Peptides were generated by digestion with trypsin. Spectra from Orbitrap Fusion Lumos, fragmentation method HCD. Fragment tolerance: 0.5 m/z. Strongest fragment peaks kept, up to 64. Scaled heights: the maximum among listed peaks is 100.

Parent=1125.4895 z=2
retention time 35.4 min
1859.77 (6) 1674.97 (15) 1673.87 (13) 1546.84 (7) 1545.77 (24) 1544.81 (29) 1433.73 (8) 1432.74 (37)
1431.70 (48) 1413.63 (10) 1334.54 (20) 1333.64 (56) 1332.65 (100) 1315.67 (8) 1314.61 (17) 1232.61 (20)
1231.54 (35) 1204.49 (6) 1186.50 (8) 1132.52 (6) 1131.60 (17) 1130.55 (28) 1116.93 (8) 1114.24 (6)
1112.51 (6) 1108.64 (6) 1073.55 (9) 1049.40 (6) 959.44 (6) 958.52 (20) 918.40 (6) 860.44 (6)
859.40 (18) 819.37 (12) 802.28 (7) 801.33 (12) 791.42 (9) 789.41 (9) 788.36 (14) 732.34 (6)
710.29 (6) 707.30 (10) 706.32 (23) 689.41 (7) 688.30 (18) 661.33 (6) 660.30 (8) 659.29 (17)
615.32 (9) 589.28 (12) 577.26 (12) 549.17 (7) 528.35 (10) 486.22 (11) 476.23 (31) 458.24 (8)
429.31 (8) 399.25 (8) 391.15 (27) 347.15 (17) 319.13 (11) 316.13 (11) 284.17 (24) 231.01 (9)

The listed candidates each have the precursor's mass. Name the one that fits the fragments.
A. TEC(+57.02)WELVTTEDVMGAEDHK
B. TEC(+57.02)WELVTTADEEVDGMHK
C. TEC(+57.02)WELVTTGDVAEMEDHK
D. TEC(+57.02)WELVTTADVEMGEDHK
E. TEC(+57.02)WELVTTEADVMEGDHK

TEC(+57.02)WELVTTGDVAEMEDHK, listed as C. Count the b and y ions that match: 16 for A, 14 for B, 21 for C, 16 for D and 15 for E.

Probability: 99%
Fragment ions: 231.01 [b2], 284.17 [y2], 391.15 [b3], 399.25 [y3], 528.35 [y4], 549.17 [a4], 577.26 [b4], 659.29 [y5], 660.30 [y5 13C], 688.30 [b5-18], 689.41 [b5-18 13C], 706.32 [b5], 707.30 [b5 13C], 788.36 [y6], 789.41 [y6 13C], 791.42 [a6], 801.33 [b6-18], 802.28 [b6-18 13C], 819.37 [b6], 859.40 [y7], 860.44 [y7 13C], 918.40 [b7], 958.52 [y8], 959.44 [y8 13C], 1073.55 [y9], 1112.51 [y10-18], 1130.55 [y10], 1131.60 [y10 13C], 1231.54 [y11], 1232.61 [y11 13C], 1314.61 [y12-18], 1315.67 [y12-18 13C], 1332.65 [y12], 1333.64 [y12 13C], 1413.63 [y13-18], 1431.70 [y13], 1432.74 [y13 13C], 1544.81 [y14], 1545.77 [y14 13C], 1673.87 [y15], 1674.97 [y15 13C], 1859.77 [y16]